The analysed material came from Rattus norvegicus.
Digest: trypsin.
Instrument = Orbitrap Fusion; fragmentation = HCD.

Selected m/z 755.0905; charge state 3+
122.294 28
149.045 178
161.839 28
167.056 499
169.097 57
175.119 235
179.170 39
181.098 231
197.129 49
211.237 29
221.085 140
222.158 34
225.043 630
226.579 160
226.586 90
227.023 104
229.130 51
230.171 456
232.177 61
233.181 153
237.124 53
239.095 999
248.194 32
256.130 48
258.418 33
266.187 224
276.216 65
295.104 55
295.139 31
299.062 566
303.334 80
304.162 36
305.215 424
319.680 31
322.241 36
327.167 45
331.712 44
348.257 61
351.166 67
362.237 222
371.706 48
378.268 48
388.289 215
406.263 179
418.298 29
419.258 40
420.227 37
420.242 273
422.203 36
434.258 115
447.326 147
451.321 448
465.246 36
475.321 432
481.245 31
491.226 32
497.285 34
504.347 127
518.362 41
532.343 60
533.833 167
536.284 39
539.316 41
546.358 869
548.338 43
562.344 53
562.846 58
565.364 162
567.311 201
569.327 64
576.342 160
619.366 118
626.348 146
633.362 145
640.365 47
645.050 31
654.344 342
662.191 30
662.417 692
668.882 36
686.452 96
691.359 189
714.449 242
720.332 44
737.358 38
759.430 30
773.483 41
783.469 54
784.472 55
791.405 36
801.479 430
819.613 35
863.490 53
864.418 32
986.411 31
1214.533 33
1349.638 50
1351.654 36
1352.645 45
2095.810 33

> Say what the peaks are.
{"451.321": "y1 +K[TMTpro]", "565.364": "y2 +N", "662.417": "y3 +P", "331.712": "y3++", "863.490": "y5 +SN", "362.237": "b1 +[TMTpro]-G", "475.321": "b2 +I", "546.358": "b3 +A", "714.449": "b5 +PA", "801.479": "b6 +S", "548.338": "y2-NH3", "759.430": "y4-NH3", "783.469": "b6-H2O", "447.326": "a2", "518.362": "a3", "686.452": "a5", "773.483": "a6", "256.130": "int. PAS", "327.167": "int. APAS", "305.215": "whole tag", "784.472": "b6-H2O isotope"}

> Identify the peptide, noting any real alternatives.
[TMTpro]-GIAPASPM[Oxidation]LGNASNPNK[TMTpro] (prob. 90%)

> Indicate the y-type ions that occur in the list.
y1, y2, y3 and y5.

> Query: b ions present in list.
b1, b2, b3, b5 and b6.